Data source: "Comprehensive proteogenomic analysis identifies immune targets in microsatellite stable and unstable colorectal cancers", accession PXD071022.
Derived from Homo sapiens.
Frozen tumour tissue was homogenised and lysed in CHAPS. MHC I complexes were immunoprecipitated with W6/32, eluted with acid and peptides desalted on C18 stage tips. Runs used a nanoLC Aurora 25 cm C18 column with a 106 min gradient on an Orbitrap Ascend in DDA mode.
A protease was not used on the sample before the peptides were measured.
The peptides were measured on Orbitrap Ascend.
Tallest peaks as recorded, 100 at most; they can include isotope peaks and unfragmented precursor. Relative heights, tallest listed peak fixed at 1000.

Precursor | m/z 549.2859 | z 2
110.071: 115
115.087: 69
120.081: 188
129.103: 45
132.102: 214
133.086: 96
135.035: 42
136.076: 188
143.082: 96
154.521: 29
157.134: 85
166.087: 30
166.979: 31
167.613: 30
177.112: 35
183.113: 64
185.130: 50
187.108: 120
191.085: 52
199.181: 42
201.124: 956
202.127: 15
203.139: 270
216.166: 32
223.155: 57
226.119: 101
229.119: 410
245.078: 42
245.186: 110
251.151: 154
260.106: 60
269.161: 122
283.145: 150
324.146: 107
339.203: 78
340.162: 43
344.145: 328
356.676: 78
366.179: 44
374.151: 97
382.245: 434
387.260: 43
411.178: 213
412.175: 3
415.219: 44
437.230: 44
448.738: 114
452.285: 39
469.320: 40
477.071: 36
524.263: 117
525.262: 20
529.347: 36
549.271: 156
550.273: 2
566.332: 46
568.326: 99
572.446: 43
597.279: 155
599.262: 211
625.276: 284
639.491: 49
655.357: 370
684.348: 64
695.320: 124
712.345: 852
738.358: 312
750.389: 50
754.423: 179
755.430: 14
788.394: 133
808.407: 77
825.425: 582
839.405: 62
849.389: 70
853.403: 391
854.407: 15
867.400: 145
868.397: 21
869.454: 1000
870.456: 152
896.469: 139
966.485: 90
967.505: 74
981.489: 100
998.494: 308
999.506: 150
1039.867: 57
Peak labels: 132.102 y1, 245.186 y2, 382.245 y3, 568.326 y4, 655.357 y5, 754.423 y6, 869.454 y7, 998.494 y8, 229.119 b2, 344.145 b3, 201.124 a2, 411.178 SWH internal, 437.230 WHL internal, 524.263 SWHL internal, 110.071 H immonium, 202.127 a2 iso1, 525.262 SWHL internal iso1, 755.430 y6 iso1, 870.456 y7 iso1, 999.506 y8 iso1
Candidate: VEDVSWHLL [0.99]
Theoretical neutral mass: 1096.5553 Da
Share of listed intensity explained: 42%
Backbone bonds with an ion: 8 of 8
Source protein: Histone-binding protein RBBP4 (RBBP4, Q09028)
Location: 230-238
Taxon: Homo sapiens
Neutral mass: 1096.557 Da